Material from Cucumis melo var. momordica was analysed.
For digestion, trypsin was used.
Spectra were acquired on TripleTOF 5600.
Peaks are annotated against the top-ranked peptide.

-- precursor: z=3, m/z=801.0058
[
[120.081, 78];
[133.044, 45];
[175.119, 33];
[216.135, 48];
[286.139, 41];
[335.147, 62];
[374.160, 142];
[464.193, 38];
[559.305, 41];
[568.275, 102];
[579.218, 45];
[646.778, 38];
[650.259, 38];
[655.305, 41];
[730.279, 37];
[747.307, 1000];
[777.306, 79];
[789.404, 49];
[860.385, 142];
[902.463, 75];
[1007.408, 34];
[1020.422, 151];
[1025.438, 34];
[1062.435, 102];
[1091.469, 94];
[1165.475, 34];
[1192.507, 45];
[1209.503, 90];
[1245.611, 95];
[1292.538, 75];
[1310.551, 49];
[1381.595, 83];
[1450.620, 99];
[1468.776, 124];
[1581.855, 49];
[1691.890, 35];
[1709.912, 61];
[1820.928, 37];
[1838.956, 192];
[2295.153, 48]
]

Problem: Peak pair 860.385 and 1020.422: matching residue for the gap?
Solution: Observed 160.037, residue mass 160.031, matched to cysteine (C) with carbamidomethylation.

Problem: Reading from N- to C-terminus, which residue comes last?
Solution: Arginine, R.

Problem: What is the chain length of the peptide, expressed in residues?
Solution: A total of 21 residues.

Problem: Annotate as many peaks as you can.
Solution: y1 (175.119); y2 (335.147); y3 (464.193); y4 (579.218); y5 (650.259); y6 (747.307); y6 2+ (374.160); y7 (860.385); y8 (1020.422); y9 (1091.469); y10 (1192.507); b3 (286.139); b6 (568.275); b7 (655.305); b10 (1062.435); b11 (1209.503); b12 (1310.551); b13 (1381.595); y6-NH3 (730.279); b12-H2O (1292.538); imm. F (120.081); imm. C(cam) (133.044)

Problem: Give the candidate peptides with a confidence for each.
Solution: VGEPGQSYEDFTAC[+57.0215]LPADEC[+57.0215]R
Certainty: 99%

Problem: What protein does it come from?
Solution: Actin-depolymerizing factor 2 (E5676_scaffold968G00480, A0A5D3BVR3), residues 46 to 66.